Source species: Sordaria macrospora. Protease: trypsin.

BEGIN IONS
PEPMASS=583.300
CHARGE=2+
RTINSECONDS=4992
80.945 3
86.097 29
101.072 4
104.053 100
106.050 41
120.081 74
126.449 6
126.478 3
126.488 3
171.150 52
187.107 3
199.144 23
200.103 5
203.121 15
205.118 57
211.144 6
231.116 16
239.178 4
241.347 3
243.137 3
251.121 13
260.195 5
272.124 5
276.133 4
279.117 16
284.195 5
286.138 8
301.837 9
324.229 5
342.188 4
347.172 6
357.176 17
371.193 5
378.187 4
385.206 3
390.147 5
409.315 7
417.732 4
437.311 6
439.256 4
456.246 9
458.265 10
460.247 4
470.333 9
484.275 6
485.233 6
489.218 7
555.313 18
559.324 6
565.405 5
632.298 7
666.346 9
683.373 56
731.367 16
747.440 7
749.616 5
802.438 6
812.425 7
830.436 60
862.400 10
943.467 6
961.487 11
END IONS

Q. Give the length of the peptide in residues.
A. 11 residues long.

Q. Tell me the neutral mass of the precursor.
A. With 1.00728 as the proton mass, (m/z − 1.00728) × 2 = 1164.585 Da.

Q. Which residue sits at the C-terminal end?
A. S = serine.

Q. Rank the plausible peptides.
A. VVGDLAQFMVS - 99%

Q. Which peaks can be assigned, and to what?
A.
m/z 86.097: immonium L/I
m/z 101.072: immonium Q
m/z 104.053: immonium M
m/z 106.050: y1
m/z 120.081: immonium F
m/z 171.150: a2
m/z 187.107: y2-H2O
m/z 199.144: b2
m/z 200.103: int AQ
m/z 203.121: int MV-CO
m/z 205.118: y2
m/z 231.116: int MV
m/z 251.121: int FM-CO
m/z 272.124: int VGD
m/z 276.133: int QF
m/z 279.117: int FM
m/z 286.138: int GDL
m/z 347.172: int AQF
m/z 357.176: int GDLA
m/z 371.193: b4
m/z 378.187: int FMV
m/z 385.206: int VGDL
m/z 484.275: b5
m/z 555.313: b6
m/z 666.346: b7-NH3
m/z 683.373: b7
m/z 812.425: b8-H2O
m/z 830.436: b8
m/z 943.467: b9-H2O
m/z 961.487: b9

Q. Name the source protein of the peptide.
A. Pyruvate carboxylase (SMACR_05967, A0A8S8ZUM7), residues 883 to 893.

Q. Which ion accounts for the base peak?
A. The peak at m/z 104.053 is assigned to immonium M, which represents the immonium ion of methionine.

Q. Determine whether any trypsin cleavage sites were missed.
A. No missed sites.